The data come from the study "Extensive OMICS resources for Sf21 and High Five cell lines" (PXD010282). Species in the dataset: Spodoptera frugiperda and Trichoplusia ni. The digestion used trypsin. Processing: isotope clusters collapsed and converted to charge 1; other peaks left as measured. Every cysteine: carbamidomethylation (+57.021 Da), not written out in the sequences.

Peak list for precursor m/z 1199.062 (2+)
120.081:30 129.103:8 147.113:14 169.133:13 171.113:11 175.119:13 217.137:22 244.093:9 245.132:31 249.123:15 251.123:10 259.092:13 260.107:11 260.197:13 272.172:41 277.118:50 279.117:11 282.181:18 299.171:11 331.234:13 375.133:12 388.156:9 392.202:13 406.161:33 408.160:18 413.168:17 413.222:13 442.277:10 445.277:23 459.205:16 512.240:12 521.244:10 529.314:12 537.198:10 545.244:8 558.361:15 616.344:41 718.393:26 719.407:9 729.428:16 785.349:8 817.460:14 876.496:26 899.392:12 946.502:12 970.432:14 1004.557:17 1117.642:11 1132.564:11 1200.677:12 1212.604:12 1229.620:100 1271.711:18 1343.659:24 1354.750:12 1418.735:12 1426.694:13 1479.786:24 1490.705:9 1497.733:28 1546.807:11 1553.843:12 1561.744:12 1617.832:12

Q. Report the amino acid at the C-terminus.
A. K (lysine).

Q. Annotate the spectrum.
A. 147.113 (y1) | 260.197 (y2) | 331.234 (y3) | 445.277 (y4) | 558.361 (y5) | 718.393 (y6) | 817.460 (y7) | 946.502 (y8) | 1132.564 (y10) | 1229.620 (y11) | 1343.659 (y12) | 1490.705 (y13) | 1561.744 (y14) | 245.132 (b2) | 392.202 (b3) | 521.244 (b4) | 129.103 (y1-H2O) | 1212.604 (y11-NH3) | 1426.694 (y13-CH4SO) | 1497.733 (y14-CH4SO) | 217.137 (a2) | 299.171 (internal LNA) | 406.161 (internal FEE) | 408.160 (internal MFE) | 413.168 (internal PGEE) | 459.205 (internal CLNA) | 537.198 (internal MFEE) | 120.081 (imm(F))

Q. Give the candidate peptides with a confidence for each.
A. LMFEESVAM[Oxidation]NPGEEVCLNALK
Certainty: 0.99

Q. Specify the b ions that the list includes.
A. b2, b3 and b4.

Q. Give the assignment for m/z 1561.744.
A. m/z: 1561.744 | Ion: y14 | Description: the last 14 residues (AMNPGEEVCLNALK), charge 1+